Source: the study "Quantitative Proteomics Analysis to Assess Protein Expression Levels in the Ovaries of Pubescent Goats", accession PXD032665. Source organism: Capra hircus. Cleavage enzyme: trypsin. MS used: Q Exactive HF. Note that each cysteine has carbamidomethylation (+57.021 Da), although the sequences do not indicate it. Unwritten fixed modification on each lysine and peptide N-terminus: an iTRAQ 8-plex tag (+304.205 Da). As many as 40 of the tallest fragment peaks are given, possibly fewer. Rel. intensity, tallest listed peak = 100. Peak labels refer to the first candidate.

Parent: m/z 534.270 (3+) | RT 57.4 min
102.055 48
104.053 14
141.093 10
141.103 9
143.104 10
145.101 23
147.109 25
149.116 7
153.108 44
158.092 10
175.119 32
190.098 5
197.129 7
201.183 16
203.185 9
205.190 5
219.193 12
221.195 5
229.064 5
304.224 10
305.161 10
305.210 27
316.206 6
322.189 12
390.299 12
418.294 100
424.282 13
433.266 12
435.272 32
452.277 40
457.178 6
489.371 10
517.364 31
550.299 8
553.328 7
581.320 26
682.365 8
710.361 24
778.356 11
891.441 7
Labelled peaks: y1 175.119; y2 322.189; y3 435.272; y4 550.299; y6 778.356; y7 891.441; b1 452.277; b2 581.320; b3 710.361; y1-NH3 158.092; y2-NH3 305.161; a1 424.282; a2 553.328; a3 682.365; LN(-17.03)MD internal 457.178; immonium E 102.055; immonium M 104.053; tag ion 305.210
Sequences that fit:
#1 FEELN(-17.03)MDLFR (fair)
Precursor neutral mass: 1599.788 Da